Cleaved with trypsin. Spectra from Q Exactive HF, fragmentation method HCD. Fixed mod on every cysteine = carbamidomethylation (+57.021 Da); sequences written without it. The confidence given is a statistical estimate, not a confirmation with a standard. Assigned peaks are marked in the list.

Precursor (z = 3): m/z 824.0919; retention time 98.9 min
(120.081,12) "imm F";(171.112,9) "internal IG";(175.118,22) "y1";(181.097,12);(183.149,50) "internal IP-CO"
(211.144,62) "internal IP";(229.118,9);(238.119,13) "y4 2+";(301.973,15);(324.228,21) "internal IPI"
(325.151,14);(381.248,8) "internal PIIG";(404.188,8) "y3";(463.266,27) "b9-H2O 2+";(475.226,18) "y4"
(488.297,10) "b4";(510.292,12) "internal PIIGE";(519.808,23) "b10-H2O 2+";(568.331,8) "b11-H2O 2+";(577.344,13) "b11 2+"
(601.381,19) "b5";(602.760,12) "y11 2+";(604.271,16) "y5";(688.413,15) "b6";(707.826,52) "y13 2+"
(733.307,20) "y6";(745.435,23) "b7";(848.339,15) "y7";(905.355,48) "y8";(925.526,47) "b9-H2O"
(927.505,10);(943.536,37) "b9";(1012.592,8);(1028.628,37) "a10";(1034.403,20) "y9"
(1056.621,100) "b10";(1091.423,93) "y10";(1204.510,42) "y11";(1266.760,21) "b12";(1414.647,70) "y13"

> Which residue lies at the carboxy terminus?
Arginine (R)

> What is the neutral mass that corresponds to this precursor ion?
Using (m/z − 1.00728) × 3, the mass is 2469.254 Da.

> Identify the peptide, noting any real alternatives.
#1 RFAILSGPTIPIIGEGDEEANDR (prob. 0.99)

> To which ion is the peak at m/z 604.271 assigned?
The peak at m/z 604.271 is y5: the last 5 residues (EANDR), charge 1+.

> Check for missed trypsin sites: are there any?
1, C-terminal to R1.

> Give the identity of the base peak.
The m/z 1056.621 peak is b10, meaning the first 10 residues (RFAILSGPTI), charge 1+.

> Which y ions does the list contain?
y1, y3, y4, y5, y6, y7, y8, y9, y10, y11 and y13.